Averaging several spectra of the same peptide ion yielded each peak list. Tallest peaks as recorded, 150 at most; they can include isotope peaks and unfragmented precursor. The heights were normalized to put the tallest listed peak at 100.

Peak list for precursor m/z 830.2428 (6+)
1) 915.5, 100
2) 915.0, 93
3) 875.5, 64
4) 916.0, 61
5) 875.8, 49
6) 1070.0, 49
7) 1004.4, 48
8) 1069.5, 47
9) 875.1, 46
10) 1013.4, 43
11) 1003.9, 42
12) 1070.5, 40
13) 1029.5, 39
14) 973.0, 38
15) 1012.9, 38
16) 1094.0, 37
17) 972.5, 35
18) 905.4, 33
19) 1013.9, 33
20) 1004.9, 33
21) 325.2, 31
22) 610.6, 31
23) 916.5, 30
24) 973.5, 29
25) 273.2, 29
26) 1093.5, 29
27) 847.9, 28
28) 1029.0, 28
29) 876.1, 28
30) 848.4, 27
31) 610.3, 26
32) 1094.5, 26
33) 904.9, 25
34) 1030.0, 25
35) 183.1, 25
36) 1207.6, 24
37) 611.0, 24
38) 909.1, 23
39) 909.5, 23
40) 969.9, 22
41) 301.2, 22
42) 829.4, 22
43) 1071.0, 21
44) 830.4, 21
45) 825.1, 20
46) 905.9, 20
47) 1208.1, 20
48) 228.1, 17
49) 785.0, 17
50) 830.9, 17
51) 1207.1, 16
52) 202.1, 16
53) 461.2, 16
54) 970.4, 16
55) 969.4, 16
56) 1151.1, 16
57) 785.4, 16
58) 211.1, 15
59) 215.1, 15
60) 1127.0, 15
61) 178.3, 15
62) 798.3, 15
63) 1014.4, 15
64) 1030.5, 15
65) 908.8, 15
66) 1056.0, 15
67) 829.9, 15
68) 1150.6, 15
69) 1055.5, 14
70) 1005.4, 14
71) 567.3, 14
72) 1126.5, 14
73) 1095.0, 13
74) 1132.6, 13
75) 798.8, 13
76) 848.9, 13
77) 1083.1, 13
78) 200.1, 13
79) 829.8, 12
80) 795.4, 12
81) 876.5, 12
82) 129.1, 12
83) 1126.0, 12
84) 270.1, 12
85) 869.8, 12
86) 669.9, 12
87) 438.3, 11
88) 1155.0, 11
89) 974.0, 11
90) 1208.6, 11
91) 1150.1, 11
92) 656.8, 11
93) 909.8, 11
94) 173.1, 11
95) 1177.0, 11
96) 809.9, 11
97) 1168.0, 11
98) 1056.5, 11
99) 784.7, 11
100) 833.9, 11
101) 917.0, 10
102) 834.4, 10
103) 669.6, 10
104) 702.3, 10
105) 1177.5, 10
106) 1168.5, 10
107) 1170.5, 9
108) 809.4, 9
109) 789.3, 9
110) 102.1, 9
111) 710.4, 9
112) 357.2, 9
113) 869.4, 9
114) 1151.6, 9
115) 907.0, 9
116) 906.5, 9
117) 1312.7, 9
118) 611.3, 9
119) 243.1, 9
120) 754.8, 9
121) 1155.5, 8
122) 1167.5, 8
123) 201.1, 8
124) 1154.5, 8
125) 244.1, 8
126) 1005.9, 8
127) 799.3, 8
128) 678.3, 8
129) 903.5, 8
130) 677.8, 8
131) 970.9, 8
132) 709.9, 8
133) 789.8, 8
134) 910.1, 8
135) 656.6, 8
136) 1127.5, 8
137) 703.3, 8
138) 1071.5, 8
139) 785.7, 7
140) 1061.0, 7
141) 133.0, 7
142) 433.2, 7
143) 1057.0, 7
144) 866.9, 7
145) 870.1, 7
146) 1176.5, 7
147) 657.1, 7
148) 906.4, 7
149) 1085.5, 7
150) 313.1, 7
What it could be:
1. KSTSSDNSSSHHGENKQNLTVDPC[Carbamidomethyl]DILGGVDNQQRLLHIVWPHR [strong]
PTMs: carbamidomethylation on C24; Elemental formula: C209H331N69O71S; Monoisotopic mass: 4975.4132 Da; Matched intensity: 6%; Cleavages seen: 4 of 43; Species: Homo sapiens; Residues the ladder does not order: K1-G13, E14-D22, P23-G28, G29-R35, L36-R44
What each peak is:
657.1 → b13++
702.3 → b7-H2O+
789.3 → b8-H2O+ or y6-H2O+
875.5 → y22+++
1003.9 → b28+++
1170.5 → y9+
1177.5 → b22++
1312.7 → b13+ or y22++

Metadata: The sample was obtained from Homo sapiens. MS/MS fragmentation: HCD. The fragment scans are low resolution (about ±0.5 m/z).